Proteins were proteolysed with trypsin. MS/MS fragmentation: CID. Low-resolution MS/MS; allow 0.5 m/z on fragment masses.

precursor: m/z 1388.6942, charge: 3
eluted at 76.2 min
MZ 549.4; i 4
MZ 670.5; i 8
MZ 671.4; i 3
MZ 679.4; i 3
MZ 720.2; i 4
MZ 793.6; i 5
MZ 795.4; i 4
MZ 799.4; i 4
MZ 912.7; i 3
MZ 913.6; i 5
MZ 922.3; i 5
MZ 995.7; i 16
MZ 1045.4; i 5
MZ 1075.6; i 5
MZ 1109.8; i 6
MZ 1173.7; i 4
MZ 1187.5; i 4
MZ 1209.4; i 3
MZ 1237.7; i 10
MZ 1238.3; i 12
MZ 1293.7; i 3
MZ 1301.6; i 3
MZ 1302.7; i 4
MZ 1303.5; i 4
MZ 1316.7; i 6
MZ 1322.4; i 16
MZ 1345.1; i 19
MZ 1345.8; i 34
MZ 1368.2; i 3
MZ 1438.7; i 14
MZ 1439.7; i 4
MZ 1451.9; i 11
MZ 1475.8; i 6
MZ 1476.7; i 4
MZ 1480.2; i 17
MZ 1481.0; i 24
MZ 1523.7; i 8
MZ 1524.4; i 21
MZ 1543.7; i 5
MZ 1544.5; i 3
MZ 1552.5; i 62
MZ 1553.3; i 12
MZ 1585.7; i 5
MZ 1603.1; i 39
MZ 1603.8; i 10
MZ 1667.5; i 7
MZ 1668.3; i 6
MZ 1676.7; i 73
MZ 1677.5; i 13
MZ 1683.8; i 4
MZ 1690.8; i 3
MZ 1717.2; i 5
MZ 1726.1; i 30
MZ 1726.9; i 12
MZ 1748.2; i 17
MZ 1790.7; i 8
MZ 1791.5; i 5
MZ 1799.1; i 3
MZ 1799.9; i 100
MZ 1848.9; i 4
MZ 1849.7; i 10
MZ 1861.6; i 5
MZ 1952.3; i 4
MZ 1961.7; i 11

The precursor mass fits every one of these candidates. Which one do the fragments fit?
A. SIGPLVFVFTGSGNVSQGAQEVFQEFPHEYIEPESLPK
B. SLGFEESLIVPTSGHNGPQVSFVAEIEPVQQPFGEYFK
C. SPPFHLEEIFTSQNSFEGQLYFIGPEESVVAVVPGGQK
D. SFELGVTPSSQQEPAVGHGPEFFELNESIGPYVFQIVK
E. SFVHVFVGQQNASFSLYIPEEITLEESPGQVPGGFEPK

SIGPLVFVFTGSGNVSQGAQEVFQEFPHEYIEPESLPK, labeled A. How many b and y ions match? 31 for A, 3 for B, 5 for C, 3 for D and 3 for E.

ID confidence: 99%
Ion assignments: 549.4 is b6-H2O; 670.5 is y6; 793.6 is y13++; 795.4 is b8-H2O; 799.4 is y7; 995.7 is y16++; 1075.6 is y9; 1109.8 is y18++; 1173.7 is y19++; 1209.4 is y20++; 1237.7 is y21++; 1301.6 is y22++; 1322.4 is y36+++; 1345.1 is y23++; 1438.7 is y12; 1439.7 is y12 isotope; 1451.9 is y25++; 1475.8 is b15; 1476.7 is b15 isotope; 1480.2 is y26++; 1481.0 is b28++; 1523.7 is y27++; 1552.5 is y28++; 1585.7 is y13; 1603.1 is y29++; 1676.7 is y30++; 1690.8 is b17; 1726.1 is y31++; 1748.2 is b32++; 1790.7 is y32-H2O++; 1848.9 is y33++